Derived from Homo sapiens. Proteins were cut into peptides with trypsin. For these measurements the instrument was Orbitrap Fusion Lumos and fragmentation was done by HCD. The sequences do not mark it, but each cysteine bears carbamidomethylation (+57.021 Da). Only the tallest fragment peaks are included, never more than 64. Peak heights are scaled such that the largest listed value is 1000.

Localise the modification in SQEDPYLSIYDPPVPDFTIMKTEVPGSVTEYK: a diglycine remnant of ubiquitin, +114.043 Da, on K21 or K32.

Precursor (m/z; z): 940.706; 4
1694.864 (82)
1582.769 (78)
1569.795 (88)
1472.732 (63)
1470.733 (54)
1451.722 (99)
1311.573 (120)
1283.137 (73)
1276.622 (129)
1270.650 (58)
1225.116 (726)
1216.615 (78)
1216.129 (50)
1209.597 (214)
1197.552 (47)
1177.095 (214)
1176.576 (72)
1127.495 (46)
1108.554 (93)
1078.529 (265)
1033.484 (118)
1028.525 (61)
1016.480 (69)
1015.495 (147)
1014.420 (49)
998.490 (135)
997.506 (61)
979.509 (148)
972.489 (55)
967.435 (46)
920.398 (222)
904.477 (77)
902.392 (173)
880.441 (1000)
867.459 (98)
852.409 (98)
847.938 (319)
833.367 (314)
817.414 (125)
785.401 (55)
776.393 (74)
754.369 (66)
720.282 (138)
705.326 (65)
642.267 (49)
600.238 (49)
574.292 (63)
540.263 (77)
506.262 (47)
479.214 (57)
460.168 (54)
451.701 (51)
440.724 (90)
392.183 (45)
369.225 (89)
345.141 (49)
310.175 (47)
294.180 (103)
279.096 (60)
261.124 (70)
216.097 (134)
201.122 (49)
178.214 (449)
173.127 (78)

The observation of y8 at 880.441, y9 at 979.509 and y11 at 1209.597 is consistent with K21 and inconsistent with K32. The modification is placed on K21, which gives SQEDPYLSIYDPPVPDFTIMK[GG]TEVPGSVTEYK.

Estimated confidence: almost certain
Annotation:
173.127: int(LS-CO)
201.122: int(LS)
216.097: b2
261.124: int(PY)
279.096: int(YD)
294.180: int(PPV)
310.175: y2
345.141: b3
392.183: int(IYD)
440.724: y8^2+
460.168: b4
479.214: int(SIYD)
506.262: int(PPVPD)
540.263: y4
705.326: int(PDFTIM)
720.282: b6
833.367: b7
880.441: y8
902.392: b8-H2O
920.398: b8
972.489: y16^2+
979.509: y9
1033.484: b9
1078.529: y18^2+
1108.554: y10
1209.597: y11
1216.615: y21-NH3^2+
1225.116: y21^2+
1311.573: b11
1451.722: y12
1582.769: y13